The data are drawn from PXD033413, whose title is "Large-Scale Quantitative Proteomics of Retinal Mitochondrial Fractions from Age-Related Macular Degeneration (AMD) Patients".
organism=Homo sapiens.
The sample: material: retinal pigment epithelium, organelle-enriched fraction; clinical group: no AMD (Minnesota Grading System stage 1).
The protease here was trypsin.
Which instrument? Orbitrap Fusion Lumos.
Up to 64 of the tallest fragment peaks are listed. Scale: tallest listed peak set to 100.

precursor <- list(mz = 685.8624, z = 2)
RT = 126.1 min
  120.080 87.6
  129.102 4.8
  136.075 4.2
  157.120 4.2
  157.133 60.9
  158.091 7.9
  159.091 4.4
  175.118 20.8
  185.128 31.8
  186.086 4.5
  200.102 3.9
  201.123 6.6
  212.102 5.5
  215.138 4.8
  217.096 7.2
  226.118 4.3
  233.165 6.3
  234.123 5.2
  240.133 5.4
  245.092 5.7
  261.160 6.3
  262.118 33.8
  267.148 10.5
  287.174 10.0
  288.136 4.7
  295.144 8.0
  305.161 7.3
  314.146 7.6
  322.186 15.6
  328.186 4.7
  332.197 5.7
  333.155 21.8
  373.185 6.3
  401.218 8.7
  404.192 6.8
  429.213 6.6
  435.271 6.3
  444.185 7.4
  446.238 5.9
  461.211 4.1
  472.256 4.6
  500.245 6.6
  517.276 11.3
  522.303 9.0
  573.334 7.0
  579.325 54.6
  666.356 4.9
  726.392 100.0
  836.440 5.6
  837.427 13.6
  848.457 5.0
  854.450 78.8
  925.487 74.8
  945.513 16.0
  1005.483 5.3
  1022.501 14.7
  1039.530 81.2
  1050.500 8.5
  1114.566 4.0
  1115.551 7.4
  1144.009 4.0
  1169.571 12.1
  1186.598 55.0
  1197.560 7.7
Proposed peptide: ALFNAQFGSIFR, probability 0.99
Mods: none
Molecular formula: C65H95N17O16
Calculated monoisotopic mass: 1369.7143 Da
Matched intensity: 83%
Bonds covered: 10 of 11
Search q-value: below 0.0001
Source protein: 5'-nucleotidase domain-containing protein 2 (NT5DC2, Q9H857)
Species: Homo sapiens
Neutral mass: 1369.710 Da
Labelled peaks: 175.118 (y1) | 322.186 (y2) | 435.271 (y3) | 522.303 (y4) | 579.325 (y5) | 726.392 (y6) | 854.450 (y7) | 925.487 (y8) | 1039.530 (y9) | 1186.598 (y10) | 185.128 (b2) | 332.197 (b3) | 446.238 (b4) | 517.276 (b5) | 158.091 (y1-NH3) | 305.161 (y2-NH3) | 836.440 (y7-H2O) | 837.427 (y7-NH3) | 1022.501 (y9-NH3) | 1169.571 (y10-NH3) | 429.213 (b4-NH3) | 500.245 (b5-NH3) | 157.133 (a2) | 186.086 (internal NA) | 200.102 (internal AQ) | 201.123 (internal SI) | 233.165 (internal LF-CO) | 234.123 (internal FN-CO) | 261.160 (internal LF) | 262.118 (internal FN) | 314.146 (internal NAQ) | 333.155 (internal FNA) | 404.192 (internal AQFG) | 461.211 (internal FNAQ) | 120.080 (imm(F))